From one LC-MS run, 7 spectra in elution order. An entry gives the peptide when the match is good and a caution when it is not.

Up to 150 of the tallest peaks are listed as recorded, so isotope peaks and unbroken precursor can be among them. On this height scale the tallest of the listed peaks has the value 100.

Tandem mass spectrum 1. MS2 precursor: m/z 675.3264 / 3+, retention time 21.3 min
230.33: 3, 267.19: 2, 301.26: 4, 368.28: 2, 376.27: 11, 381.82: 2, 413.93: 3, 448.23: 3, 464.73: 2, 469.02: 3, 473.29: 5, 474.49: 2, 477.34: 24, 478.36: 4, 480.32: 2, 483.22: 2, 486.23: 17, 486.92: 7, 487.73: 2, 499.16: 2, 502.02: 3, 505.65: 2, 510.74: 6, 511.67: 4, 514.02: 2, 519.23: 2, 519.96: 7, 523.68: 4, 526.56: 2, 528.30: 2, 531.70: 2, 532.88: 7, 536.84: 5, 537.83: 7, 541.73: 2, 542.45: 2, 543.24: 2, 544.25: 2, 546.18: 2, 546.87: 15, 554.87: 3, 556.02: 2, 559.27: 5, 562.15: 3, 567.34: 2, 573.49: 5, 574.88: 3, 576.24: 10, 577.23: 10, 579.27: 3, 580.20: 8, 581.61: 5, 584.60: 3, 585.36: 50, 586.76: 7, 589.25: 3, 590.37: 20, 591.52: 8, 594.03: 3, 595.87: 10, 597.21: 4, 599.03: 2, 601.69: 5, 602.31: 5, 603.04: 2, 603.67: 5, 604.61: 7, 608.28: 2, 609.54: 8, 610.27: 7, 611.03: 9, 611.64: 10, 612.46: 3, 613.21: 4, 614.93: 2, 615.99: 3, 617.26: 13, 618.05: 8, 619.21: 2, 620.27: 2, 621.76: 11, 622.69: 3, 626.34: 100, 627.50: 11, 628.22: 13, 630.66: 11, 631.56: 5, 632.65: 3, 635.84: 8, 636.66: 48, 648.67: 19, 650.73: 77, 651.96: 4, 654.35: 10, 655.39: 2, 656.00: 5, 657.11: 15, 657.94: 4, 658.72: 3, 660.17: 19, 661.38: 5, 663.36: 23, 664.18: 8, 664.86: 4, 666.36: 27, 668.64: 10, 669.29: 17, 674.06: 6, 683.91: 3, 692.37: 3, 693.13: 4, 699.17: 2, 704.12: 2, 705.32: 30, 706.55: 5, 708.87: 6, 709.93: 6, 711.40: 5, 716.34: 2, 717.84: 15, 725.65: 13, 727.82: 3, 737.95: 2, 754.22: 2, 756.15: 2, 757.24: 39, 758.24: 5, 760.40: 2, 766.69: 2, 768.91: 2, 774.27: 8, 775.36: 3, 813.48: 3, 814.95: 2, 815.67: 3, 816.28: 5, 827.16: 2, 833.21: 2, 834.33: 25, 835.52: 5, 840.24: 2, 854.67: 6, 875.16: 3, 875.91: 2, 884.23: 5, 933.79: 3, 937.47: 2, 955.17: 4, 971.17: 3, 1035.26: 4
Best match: [+229.1629]-ASNGDT[+79.9663]PTHEDLTK[+229.1629] (prob. 0.60) or [+229.1629]-AS[+79.9663]NGDTPTHEDLTK[+229.1629] (prob. 0.35)
The site of the modification is ambiguous.
Peak annotations (first sequence): b1+ at 301.26, y1+ at 376.27, y2+ at 477.34, y6++ at 486.23, b9-H3PO4++ at 546.87, b4+ at 559.27, y8++ at 585.36, y3+ at 590.37, y3+ M+1 at 591.52, b9++ at 595.87, b10-H3PO4++ at 611.64, b10++ at 660.17, y4+ at 705.32, b11++ at 717.84, b12-H3PO4++ at 725.65, b6-H3PO4+ at 757.24, b6-H3PO4+ M+1 at 758.24, b12++ at 774.27, y5+ at 834.33, y5+ M+1 at 835.52

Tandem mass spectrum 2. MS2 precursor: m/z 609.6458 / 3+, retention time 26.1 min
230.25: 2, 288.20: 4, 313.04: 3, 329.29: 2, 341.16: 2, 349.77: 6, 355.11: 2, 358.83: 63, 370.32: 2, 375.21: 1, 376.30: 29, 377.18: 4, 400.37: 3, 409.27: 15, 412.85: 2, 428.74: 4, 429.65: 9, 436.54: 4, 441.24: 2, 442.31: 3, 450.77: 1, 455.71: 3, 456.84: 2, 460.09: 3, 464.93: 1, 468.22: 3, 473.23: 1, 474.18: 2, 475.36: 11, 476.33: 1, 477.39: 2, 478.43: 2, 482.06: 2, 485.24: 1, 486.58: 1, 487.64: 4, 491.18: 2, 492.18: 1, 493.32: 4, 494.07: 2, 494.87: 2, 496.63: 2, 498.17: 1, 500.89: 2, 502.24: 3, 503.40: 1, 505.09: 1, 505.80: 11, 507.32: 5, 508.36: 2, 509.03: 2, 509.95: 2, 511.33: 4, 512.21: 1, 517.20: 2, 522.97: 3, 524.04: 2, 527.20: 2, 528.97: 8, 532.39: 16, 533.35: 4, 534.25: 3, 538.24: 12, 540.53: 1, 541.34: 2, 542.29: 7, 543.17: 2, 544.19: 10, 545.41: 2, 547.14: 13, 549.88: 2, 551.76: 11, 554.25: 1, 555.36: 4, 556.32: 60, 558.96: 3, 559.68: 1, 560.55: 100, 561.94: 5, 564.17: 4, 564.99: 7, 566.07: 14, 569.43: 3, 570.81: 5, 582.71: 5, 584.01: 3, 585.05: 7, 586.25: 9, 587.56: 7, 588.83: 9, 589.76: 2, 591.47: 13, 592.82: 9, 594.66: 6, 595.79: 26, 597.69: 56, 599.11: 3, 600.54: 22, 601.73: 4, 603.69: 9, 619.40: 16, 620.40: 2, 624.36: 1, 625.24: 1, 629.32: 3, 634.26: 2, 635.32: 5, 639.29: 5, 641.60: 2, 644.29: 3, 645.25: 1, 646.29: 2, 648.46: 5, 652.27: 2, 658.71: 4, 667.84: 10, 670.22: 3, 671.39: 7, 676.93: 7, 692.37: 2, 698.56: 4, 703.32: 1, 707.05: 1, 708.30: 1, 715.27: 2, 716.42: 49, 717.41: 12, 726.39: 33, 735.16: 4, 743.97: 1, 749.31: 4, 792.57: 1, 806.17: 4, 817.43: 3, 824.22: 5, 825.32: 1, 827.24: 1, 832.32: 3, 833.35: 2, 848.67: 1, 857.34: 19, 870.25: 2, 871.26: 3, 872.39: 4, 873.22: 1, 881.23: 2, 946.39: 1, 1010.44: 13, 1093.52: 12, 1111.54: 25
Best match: [+229.1629]-AS[+79.9663]PSTAGETPSGVK[+229.1629] (prob. 0.90) or [+229.1629]-ASPS[+79.9663]TAGETPSGVK[+229.1629] (prob. 0.05)
The site of the modification is ambiguous.
Peak annotations (first sequence): y5++ at 358.83, y1+ at 376.30, y1+ M+1 at 377.18, y6++ at 409.27, b2+ at 468.22, y2+ at 475.36, y2+ M+1 at 476.33, b8++ at 505.80, b9-H3PO4++ at 507.32, y3+ at 532.39, y3+ M+1 at 533.35, y9++ at 538.24, b9++ at 556.32, y10++ at 588.83, b10-H2O++ at 595.79, p-H2O+++ at 603.69, y4+ at 619.40, y4+ M+1 at 620.40, b4-H2O+ at 634.26, b12-H2O++ at 667.84, y5+ at 716.42, y5+ M+1 at 717.41, b13++ or b6-H3PO4+ at 726.39, y6+ at 817.43, b8+ at 1010.44, b9-H2O+ at 1093.52, b9+ at 1111.54

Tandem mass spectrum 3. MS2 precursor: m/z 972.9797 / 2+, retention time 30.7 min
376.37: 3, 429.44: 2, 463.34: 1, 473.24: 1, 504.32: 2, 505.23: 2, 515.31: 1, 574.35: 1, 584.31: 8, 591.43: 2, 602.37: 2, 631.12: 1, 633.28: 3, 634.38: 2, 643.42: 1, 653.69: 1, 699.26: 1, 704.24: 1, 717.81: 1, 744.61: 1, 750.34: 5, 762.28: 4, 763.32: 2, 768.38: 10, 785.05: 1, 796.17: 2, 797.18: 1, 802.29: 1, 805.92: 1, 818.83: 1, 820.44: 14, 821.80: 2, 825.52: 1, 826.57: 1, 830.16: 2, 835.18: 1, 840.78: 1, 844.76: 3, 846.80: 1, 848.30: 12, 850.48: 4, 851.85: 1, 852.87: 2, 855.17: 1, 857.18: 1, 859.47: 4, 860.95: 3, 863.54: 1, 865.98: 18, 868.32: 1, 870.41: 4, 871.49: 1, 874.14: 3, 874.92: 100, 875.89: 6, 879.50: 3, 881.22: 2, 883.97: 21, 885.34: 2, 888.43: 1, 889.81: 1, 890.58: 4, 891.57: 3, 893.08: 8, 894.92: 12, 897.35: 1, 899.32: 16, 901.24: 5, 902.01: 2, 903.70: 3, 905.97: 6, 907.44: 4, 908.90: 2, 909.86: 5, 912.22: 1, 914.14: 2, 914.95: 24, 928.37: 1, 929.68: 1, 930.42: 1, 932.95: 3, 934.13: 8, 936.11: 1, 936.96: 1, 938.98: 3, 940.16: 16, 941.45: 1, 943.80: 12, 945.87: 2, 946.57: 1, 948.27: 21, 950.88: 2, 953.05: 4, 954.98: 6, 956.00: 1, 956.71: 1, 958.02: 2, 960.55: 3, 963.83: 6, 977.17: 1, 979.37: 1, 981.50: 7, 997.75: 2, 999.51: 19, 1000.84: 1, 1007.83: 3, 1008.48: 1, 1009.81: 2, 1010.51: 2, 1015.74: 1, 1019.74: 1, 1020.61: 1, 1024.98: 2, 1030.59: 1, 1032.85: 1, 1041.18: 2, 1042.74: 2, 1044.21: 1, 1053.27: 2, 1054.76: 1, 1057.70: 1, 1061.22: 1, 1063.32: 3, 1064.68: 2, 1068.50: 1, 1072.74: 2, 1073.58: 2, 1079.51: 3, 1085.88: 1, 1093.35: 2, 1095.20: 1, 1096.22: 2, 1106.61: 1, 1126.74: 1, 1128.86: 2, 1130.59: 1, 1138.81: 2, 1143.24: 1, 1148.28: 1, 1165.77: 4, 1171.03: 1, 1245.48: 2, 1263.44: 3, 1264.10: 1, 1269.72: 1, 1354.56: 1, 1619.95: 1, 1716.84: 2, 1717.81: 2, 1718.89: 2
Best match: [+229.1629]-ERS[+79.9663]PSPPT[+79.9663]IQSK[+229.1629] (prob. 0.30) or [+229.1629]-ERSPS[+79.9663]PPT[+79.9663]IQSK[+229.1629] (prob. 0.25) or [+229.1629]-ERS[+79.9663]PSPPTIQS[+79.9663]K[+229.1629] (prob. 0.10) or [+229.1629]-ERS[+79.9663]PS[+79.9663]PPTIQSK[+229.1629] (prob. 0.10)
The site of the modification is ambiguous.
Peak annotations (first sequence): y1+ at 376.37, b3-H3PO4+ at 584.31, y3+ at 591.43, b4-NH3+ at 762.28, b4-NH3+ M+1 at 763.32, b5-H3PO4+ at 768.38, b5-H2O+ at 848.30, y7-H3PO4+ at 981.50, y7+ at 1079.51, y9-H3PO4+ at 1165.77

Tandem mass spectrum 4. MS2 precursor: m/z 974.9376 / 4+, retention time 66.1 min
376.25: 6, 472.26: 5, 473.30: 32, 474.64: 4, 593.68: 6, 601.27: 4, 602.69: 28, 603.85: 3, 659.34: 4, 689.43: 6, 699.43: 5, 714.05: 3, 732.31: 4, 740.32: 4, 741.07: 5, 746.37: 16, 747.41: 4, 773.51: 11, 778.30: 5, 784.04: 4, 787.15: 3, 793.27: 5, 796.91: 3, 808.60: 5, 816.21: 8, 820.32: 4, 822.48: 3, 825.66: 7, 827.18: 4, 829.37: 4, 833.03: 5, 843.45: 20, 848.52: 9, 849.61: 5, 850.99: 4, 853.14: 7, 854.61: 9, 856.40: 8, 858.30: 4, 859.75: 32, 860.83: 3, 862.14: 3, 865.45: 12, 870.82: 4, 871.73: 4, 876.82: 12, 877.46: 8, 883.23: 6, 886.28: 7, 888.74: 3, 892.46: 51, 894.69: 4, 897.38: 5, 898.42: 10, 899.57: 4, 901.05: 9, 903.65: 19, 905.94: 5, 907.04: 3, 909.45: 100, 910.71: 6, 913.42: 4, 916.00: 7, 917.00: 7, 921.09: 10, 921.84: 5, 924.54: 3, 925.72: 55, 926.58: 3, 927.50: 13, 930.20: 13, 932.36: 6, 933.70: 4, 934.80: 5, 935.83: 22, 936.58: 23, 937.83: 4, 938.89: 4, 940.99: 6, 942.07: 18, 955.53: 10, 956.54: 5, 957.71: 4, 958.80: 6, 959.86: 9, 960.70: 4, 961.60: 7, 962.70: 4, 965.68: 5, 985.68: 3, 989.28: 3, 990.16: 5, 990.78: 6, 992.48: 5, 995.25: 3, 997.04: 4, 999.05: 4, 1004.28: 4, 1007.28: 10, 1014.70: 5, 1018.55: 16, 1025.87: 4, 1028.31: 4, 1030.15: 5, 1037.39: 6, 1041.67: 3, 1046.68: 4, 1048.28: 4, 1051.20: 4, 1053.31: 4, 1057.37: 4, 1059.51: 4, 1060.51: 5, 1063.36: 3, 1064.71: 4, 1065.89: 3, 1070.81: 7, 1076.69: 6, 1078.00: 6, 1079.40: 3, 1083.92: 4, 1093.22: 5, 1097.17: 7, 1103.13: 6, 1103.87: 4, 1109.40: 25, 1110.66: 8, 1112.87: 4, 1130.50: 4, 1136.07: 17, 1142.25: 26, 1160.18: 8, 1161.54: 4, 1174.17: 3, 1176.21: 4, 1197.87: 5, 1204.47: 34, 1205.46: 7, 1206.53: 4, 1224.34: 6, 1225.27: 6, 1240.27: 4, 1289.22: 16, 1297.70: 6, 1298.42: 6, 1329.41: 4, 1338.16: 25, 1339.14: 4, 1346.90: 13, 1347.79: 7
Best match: [+229.1629]-EYEVDHEGK[+229.1629]AS[+79.9663]PVGS[+79.9663]DSSSIPDDMGSEPK[+229.1629] (prob. 0.35) or [+229.1629]-EYEVDHEGK[+229.1629]AS[+79.9663]PVGSDS[+79.9663]SSIPDDMGSEPK[+229.1629] (prob. 0.25) or [+229.1629]-EYEVDHEGK[+229.1629]AS[+79.9663]PVGSDSS[+79.9663]SIPDDMGSEPK[+229.1629] (prob. 0.25) or [+229.1629]-EYEVDHEGK[+229.1629]AS[+79.9663]PVGSDSSS[+79.9663]IPDDMGSEPK[+229.1629] (prob. 0.10)
The site of the modification is ambiguous.
Peak annotations (first sequence): y1+ at 376.25, y2+ at 473.30, y9++ or y3+ at 602.69, y4+ at 689.43, y5+ at 746.37, y5+ M+1 at 747.41, b9++ at 773.51, b11-H3PO4++ at 843.45, b5+ at 865.45, y6+ at 877.46, y7+ at 992.48, b27+++ or b28-H3PO4+++ at 1142.25, b16++ at 1160.18, y9+ at 1204.47, y9+ M+1 at 1205.46, b20-H2O++ at 1338.16, b21-H3PO4++ or b20++ at 1346.90

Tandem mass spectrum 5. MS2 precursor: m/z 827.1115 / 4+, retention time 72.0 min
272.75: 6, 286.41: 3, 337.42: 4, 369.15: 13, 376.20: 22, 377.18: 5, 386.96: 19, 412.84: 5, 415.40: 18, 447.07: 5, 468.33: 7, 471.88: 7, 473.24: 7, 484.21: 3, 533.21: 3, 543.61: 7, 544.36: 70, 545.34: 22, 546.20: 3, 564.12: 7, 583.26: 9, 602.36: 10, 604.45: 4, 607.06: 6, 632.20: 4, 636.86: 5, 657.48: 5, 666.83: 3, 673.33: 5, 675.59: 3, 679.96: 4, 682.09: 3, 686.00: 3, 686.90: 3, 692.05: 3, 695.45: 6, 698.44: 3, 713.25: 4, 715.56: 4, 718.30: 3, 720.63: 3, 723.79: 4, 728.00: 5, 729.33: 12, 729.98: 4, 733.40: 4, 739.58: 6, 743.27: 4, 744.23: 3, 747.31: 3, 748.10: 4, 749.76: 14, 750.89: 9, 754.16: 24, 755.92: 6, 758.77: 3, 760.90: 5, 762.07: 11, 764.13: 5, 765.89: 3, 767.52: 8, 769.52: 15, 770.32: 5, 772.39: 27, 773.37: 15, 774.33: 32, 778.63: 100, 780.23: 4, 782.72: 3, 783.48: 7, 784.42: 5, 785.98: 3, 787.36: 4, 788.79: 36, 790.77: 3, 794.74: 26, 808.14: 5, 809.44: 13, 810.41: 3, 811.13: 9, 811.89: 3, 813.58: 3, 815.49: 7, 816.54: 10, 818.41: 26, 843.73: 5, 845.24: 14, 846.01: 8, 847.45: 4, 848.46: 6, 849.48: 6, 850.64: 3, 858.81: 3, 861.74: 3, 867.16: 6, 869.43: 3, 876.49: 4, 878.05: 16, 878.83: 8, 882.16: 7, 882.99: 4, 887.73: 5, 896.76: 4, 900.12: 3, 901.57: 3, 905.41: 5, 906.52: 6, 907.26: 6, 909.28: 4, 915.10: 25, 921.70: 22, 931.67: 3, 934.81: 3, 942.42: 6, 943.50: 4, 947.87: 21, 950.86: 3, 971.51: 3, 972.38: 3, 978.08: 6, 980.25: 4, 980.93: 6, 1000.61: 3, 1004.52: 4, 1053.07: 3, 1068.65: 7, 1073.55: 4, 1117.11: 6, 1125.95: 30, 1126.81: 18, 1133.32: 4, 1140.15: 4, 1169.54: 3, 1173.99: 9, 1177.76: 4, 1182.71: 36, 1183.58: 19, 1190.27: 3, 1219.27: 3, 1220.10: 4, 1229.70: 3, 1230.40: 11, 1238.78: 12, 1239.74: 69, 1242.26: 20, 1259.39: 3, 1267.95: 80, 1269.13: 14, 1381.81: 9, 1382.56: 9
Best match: [+229.1629]-GRDDPGQQETDS[+79.9663]S[+79.9663]EDEDIIGPMPAK[+229.1629] (prob. 0.70) or [+229.1629]-GRDDPGQQET[+79.9663]DSS[+79.9663]EDEDIIGPMPAK[+229.1629] (prob. 0.15) or [+229.1629]-GRDDPGQQET[+79.9663]DS[+79.9663]SEDEDIIGPMPAK[+229.1629] (prob. 0.10)
The site of the modification is ambiguous.
Peak annotations (first sequence): y1+ at 376.20, y1+ M+1 at 377.18, y5++ at 386.96, y6++ or a2+ at 415.40, y3+ at 544.36, y3+ M+1 at 545.34, b4+ at 673.33, b12-H3PO4++ at 749.76, y5+ or y12++ at 772.39, b6-H2O+ at 809.44, y7+ at 942.42, y7+ M+1 at 943.50, y15-H3PO4++ at 947.87, b17++ at 1125.95, b18++ at 1182.71, b19++ at 1238.78, y19++ at 1239.74, b20++ or y21-H3PO4++ at 1267.95, b22++ at 1381.81

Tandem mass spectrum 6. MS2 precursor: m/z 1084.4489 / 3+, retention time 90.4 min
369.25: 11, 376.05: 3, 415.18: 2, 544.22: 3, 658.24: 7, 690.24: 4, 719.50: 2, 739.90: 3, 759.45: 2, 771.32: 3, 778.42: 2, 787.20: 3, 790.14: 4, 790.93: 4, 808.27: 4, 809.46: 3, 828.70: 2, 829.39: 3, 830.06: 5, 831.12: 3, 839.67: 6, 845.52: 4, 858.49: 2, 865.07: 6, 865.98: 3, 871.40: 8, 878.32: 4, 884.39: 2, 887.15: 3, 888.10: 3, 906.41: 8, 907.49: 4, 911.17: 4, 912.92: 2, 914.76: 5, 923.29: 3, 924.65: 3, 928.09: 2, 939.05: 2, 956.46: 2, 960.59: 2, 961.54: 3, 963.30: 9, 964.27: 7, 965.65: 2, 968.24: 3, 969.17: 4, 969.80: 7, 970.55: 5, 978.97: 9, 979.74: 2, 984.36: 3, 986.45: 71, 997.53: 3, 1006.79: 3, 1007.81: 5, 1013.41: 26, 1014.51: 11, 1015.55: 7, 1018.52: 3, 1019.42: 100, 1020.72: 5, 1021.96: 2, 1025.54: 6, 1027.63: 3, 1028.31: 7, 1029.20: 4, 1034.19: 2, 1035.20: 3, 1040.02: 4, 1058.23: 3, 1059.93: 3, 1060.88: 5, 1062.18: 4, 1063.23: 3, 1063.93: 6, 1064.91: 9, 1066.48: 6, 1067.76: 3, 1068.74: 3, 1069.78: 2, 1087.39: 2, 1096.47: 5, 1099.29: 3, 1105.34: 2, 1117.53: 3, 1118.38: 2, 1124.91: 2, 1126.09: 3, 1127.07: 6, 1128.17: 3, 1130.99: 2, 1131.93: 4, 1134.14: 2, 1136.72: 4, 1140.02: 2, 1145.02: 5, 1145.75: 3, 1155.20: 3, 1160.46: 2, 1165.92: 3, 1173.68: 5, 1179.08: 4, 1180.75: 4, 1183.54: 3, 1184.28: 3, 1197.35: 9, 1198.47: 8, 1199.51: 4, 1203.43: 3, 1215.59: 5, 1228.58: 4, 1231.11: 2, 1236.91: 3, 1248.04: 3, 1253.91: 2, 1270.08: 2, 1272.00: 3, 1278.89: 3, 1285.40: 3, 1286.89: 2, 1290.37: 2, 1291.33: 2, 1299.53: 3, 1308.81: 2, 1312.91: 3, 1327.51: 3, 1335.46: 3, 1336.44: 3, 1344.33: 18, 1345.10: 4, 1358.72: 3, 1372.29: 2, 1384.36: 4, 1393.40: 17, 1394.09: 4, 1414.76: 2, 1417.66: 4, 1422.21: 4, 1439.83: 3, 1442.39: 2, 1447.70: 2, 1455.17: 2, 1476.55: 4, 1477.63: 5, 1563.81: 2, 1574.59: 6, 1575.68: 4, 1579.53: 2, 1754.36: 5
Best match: [+229.1629]-ESEDS[+79.9663]ETQPFDTHLEAYGPC[+57.0215]LS[+79.9663]PPR (prob. 0.60) or [+229.1629]-ESEDSET[+79.9663]QPFDTHLEAYGPC[+57.0215]LS[+79.9663]PPR (prob. 0.20) or [+229.1629]-ES[+79.9663]EDSETQPFDTHLEAYGPC[+57.0215]LS[+79.9663]PPR (prob. 0.15)
The site of the modification is ambiguous.
Peak annotations (first sequence): y3+ at 369.25, b4+ at 690.24, b5-H3PO4+ at 759.45, y7+ at 906.41, y7+ M+1 at 907.49, y8+ or b14++ at 963.30, b15-H3PO4++ at 978.97, b6+ at 986.45, y17++ at 1019.42, b7+ at 1087.39, b8-H3PO4+ at 1117.53, b8-H3PO4+ M+1 at 1118.38, y10+ or b8-H2O+ at 1197.35, b8+ at 1215.59, y11-H3PO4+ at 1228.58, b22-H3PO4++ at 1393.40, b11+ at 1574.59, b11+ M+1 at 1575.68

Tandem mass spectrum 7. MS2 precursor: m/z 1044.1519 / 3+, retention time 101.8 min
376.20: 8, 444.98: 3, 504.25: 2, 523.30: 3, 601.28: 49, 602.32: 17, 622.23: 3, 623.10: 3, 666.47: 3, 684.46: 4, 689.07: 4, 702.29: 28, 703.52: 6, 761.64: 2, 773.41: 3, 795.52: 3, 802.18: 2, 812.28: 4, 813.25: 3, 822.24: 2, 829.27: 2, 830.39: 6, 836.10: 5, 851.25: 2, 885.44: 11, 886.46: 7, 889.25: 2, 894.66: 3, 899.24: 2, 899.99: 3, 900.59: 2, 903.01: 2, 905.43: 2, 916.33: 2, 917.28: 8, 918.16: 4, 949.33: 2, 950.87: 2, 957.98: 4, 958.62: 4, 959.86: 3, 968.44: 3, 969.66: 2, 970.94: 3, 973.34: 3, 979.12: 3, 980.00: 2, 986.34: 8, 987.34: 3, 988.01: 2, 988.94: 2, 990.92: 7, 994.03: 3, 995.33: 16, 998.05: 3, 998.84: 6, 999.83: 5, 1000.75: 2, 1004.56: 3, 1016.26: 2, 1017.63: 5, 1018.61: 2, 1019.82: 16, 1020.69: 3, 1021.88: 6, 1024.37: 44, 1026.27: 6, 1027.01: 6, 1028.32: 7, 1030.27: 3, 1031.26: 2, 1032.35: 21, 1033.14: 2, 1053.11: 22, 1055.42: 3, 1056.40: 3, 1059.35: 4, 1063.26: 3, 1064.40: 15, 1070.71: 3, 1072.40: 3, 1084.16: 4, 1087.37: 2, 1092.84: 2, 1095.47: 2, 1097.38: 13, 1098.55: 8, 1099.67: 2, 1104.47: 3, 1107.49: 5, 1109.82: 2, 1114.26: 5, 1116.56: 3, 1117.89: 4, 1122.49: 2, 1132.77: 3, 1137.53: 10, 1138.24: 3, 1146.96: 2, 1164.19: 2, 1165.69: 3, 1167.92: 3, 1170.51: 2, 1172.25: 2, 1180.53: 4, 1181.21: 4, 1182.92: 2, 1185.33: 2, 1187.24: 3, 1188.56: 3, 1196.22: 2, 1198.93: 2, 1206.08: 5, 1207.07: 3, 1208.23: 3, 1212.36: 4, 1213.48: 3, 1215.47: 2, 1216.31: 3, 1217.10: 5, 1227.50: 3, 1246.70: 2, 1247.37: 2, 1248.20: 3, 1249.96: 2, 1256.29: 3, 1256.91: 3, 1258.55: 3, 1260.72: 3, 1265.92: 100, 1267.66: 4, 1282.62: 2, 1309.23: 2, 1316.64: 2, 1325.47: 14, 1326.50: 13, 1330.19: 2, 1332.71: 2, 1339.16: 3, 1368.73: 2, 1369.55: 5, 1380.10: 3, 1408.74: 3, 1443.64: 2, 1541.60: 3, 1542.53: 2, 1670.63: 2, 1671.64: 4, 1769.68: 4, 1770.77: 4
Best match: [+229.1629]-LS[+79.9663]DDEEVDITDEVDELSSQTPQK[+229.1629] (prob. 0.99)
Peak annotations: y1+ at 376.20, y2+ at 504.25, y3+ at 601.28, y3+ M+1 at 602.32, y4+ at 702.29, y5+ at 830.39, b5-H2O+ at 851.25, b13++ at 885.44, y6+ at 917.28, y6+ M+1 at 918.16, y7+ at 1004.56, b16++ at 1064.40, b7+ at 1097.38, b7+ M+1 at 1098.55, b8+ at 1212.36, b8+ M+1 at 1213.48, b9-H3PO4+ at 1227.50, b20++ at 1265.92, b9+ at 1325.47, b9+ M+1 at 1326.50, b11+ at 1541.60, b11+ M+1 at 1542.53, b12+ at 1670.63, b13-H3PO4+ at 1671.64, b13+ at 1769.68, b13+ M+1 at 1770.77

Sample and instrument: Organism: Homo sapiens. Nuclear/cytosolic fractionation; LysC/trypsin digestion, TMT labelling and pooling, Fe-NTA phosphopeptide enrichment, high-pH reversed-phase fractionation (6 fractions); nanoLC on Accucore150 C18, Orbitrap Fusion Lumos, SPS-MS3 TMT. Proteolysis: trypsin. Instrument: Orbitrap Fusion Lumos; fragmentation: CID. Expect fragment mass errors of up to 0.5 m/z.